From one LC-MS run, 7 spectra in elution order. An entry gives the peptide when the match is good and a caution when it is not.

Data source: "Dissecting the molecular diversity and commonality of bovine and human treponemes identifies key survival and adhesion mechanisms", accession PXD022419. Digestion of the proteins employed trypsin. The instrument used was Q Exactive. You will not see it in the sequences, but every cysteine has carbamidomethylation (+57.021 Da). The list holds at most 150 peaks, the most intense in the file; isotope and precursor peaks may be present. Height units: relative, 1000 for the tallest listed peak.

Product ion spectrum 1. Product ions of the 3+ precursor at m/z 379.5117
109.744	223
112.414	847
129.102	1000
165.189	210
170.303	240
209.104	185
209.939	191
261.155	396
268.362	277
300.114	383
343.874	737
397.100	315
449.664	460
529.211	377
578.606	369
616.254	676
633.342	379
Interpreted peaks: 261.16: y2; 529.21: b4; 616.25: b5; 129.10: y1-H2O; 300.11: b2-NH3
Top candidate: CRPDSM(ox)INK
Estimated probability: 75%
Competing matches: none of these [25%]

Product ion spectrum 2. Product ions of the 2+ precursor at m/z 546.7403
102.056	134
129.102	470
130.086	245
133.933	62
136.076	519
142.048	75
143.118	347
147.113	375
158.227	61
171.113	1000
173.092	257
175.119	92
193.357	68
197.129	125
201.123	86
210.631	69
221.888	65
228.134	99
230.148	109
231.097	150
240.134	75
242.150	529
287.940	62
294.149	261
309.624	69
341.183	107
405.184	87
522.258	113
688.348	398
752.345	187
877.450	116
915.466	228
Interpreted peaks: -
Top candidate: no peptide assigned

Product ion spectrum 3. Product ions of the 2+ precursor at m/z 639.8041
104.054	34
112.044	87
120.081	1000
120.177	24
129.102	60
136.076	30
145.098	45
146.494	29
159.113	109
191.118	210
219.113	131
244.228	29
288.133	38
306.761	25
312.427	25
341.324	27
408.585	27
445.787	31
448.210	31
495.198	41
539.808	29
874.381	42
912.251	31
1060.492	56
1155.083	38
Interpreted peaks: -
Top candidate: not identified

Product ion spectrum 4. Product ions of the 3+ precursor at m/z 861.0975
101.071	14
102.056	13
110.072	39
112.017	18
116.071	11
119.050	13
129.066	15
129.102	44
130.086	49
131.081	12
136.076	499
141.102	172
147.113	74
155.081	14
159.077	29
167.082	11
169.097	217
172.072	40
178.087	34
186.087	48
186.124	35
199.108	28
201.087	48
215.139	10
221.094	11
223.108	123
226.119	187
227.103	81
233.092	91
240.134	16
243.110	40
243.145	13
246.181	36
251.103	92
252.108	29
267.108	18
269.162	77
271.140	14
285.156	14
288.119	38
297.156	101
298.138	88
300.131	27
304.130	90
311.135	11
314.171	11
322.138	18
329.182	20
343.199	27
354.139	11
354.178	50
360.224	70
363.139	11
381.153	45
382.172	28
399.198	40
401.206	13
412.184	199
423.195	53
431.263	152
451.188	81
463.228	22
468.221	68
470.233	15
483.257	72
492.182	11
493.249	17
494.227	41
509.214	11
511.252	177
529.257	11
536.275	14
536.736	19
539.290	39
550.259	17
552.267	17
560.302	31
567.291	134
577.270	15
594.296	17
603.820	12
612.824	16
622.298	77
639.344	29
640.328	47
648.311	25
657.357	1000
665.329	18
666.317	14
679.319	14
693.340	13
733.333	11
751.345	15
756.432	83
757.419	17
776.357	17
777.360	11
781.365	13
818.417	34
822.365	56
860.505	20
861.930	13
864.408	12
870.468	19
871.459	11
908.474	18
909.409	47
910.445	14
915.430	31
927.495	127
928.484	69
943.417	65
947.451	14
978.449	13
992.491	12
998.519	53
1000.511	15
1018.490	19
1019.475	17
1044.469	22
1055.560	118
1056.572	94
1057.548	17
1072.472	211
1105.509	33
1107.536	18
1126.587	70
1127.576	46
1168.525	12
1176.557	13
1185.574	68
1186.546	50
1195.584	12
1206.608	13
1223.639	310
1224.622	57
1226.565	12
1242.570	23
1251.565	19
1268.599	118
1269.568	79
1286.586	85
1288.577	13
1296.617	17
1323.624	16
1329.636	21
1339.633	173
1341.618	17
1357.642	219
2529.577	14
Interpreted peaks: -
Top candidate: no reliable match
Part of the spectrum fits: YSAELQNHEITAPAGAGNVPEANVK (3+), giving 147.11: y1; 246.18: y2; 251.10: b2; 322.14: b3; 360.22: y3; 431.26: y4; 560.30: y5; 657.36: y6; 870.47: y8; 927.50: y9; 1072.47: b9; 1126.59: y12; 1223.64: y13; 1357.64: b12

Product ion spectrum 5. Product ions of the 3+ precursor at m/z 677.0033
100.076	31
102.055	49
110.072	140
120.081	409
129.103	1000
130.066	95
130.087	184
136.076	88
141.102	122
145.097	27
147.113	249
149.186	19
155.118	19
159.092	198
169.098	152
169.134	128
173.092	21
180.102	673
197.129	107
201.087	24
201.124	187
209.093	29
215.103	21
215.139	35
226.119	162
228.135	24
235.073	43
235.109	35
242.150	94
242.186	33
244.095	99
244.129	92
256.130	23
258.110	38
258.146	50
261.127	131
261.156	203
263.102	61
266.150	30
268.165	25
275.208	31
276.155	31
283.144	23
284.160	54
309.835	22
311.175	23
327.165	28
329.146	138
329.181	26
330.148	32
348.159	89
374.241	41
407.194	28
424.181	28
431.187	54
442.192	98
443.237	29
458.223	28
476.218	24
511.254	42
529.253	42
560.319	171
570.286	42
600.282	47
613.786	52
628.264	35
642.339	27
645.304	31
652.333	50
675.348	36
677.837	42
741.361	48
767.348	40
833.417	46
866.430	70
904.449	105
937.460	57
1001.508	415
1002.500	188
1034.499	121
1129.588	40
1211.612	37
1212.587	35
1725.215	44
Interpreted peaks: 147.11: y1; 275.21: y2; 652.33: y5; 767.35: y6; 866.43: y7; 937.46: y8; 1034.50: y9; 244.10: b2; 129.10: y1-H2O; 130.09: y1-NH3; 244.13: y4-H2O²⁺; 329.18: a3; 102.06: immonium E; 120.08: immonium F
Top candidate: NELKDFFTPAVDFDDKK
Estimated probability: 98%
Monoisotopic mass: 2027.9840 Da; Intensity explained: 32%

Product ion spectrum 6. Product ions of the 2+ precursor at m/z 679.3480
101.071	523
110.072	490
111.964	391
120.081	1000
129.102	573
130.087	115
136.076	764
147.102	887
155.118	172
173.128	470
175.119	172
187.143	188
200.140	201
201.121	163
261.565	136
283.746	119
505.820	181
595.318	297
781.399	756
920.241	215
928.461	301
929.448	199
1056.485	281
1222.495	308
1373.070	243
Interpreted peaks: 175.12: y1; 595.32: y5; 781.40: y6; 928.46: y7; 201.12: b2; 173.13: a2; 101.07: immonium Q; 120.08: immonium F
Top candidate: LSTQFWFSSVR
Estimated probability: 85%
Competing matches: none of these [15%]
Monoisotopic mass: 1356.6826 Da; Intensity explained: 40%

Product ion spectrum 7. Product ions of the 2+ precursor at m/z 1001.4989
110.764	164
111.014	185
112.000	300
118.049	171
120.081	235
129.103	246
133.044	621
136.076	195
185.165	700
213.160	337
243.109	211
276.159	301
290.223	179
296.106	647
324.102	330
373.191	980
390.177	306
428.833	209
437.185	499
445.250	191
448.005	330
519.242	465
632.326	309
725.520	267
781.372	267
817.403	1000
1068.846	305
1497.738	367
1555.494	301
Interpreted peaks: 276.16: y2; 519.24: y5; 632.33: y6; 817.40: y8; 213.16: b2; 373.19: b3; 129.10: y1-H2O; 185.17: a2; 243.11: internal NQ; 296.11: internal CY-CO; 324.10: internal CY; 390.18: internal NQF; 437.19: internal ICY; 120.08: immonium F; 133.04: immonium C(cam); 136.08: immonium Y
Top candidate: VICYINQFFGQIGGEEK
Estimated probability: 80%
Competing matches: none of these [20%]